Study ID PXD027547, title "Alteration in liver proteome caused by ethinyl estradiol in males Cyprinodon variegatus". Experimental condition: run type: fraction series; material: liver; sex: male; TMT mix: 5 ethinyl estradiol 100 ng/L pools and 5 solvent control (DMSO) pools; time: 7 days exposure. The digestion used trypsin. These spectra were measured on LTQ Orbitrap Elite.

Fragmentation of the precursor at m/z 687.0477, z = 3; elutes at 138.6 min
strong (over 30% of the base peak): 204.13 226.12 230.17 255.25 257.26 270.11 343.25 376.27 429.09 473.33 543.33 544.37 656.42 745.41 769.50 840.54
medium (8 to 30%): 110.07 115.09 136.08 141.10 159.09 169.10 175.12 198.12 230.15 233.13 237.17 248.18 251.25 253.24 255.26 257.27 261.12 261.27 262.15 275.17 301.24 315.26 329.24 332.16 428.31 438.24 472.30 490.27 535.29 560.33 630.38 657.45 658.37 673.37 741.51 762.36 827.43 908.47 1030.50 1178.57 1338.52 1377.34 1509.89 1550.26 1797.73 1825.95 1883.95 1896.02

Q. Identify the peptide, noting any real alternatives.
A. [TMT6plex]-IEWSYPGDPQIAPK[TMT6plex]
Est. probability: 0.99
Runners-up: nothing close

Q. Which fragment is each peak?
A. y1 376.27 | y2 473.33 | y2²⁺ 237.17 | y3 544.37 | y4 657.45 | b1 343.25 | b2 472.30 | b3 658.37 | b4 745.41 | b5 908.47 | a1 315.26 | a3 630.38 | PGD internal 270.11 | imm. Y 136.08 | imm. W 159.09 | cleaved tag 230.17

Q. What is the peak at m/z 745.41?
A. Identity of m/z 745.41: b4 - the first 4 residues (IEWS), charge 1+.